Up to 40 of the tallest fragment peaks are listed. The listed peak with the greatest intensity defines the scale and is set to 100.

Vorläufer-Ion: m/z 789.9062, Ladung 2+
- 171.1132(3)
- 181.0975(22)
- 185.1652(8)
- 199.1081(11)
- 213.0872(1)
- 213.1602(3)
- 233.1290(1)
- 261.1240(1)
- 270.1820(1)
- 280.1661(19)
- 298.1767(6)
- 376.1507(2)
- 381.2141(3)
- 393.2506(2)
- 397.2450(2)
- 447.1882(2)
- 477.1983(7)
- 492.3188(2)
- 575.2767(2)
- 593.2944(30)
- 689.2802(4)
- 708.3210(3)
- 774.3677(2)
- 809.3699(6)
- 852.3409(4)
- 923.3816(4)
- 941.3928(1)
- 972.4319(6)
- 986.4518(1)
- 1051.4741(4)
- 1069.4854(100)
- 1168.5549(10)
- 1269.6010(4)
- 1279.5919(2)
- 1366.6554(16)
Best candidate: VIPTVPYTDPDYAK (very high)
Chemical formula: C74H111N15O23 | Matched intensity: 94% | Backbone bonds with an ion: 9 of 13 | Precursor neutral mass: 1577.798 Da | Order taken from the database: V1-I2, P10-D11, Y12-K14
Explained peaks:
  1069.4854 y9
  593.2944 y5
  181.0975 int. PT-H2O
  280.1661 int. PTV-H2O
  1366.6554 y12
  199.1081 int. PT
  1168.5549 y10
  185.1652 a2
  477.1983 int. PYTD
  298.1767 int. PTV
  809.3699 y7
  972.4319 y8
  1269.6010 y11
  1051.4741 y9-H2O
  689.2802 int. PYTDPD
  708.3210 y6
  171.1132 int. PT-CO
  381.2141 y3
  213.1602 b2
  376.1507 int. PDY
  447.1882 int. PDYA
  393.2506 b4-H2O
  492.3188 b5-H2O
  261.1240 int. PY
  233.1290 int. PY-CO
  213.0872 int. DP

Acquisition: Species listed for the study: Spodoptera frugiperda and Trichoplusia ni. Sample details: strain: High Five; material: cells; extract: tryptic peptides, high pH reversed-phase prefractionated; method: MaxQuant Andromeda peak list, HCD FTMS. The sample was digested using trypsin. Multiply charged fragments may be listed at their singly charged m/z, since the data were charge-deconvoluted.